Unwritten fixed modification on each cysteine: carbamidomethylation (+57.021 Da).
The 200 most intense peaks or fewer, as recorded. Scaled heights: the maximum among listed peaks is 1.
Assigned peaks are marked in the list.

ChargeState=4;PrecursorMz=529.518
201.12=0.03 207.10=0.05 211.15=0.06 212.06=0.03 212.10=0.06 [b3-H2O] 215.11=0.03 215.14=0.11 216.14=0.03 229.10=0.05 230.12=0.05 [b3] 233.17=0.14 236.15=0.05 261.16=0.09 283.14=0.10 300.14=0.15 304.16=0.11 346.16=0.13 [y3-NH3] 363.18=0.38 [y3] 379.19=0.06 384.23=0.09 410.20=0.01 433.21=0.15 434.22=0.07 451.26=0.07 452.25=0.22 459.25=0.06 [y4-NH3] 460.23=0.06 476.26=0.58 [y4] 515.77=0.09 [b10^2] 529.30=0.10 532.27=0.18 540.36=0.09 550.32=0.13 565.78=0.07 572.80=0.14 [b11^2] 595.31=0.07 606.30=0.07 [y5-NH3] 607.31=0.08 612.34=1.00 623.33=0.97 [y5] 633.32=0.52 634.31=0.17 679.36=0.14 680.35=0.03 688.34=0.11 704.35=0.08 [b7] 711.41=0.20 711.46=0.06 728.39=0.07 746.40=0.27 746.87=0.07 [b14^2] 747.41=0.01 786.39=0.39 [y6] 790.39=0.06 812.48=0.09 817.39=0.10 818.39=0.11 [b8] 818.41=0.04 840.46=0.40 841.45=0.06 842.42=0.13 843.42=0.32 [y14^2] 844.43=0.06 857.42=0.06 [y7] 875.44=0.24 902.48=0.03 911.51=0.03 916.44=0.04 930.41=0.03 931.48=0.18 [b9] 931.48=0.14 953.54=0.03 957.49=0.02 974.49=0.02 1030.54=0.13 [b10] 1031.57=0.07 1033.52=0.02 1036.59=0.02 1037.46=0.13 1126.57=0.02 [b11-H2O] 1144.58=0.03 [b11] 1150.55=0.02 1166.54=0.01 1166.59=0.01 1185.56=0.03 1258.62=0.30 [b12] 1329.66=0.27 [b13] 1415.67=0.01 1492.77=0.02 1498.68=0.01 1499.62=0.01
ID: GATLSHHNIVNNAYFIGMR
Confidence in the match: confident, 99%
PTMs: none | Chemical formula: C93H143N29O26S | Share of listed intensity explained: 39% | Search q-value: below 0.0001 | Measured neutral mass: 2114.043 Da

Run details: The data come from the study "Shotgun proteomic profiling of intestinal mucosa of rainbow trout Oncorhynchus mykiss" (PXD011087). Biological source: Oncorhynchus mykiss. Experimental condition: material: posterior intestinal mucosa; treatment: Yersinia ruckeri biotype 2 (A7959-11) bath exposure; time: 3 days post exposure; extract: FASP tryptic digest. The peptides result from digestion with trypsin. Instrument = TripleTOF 5600.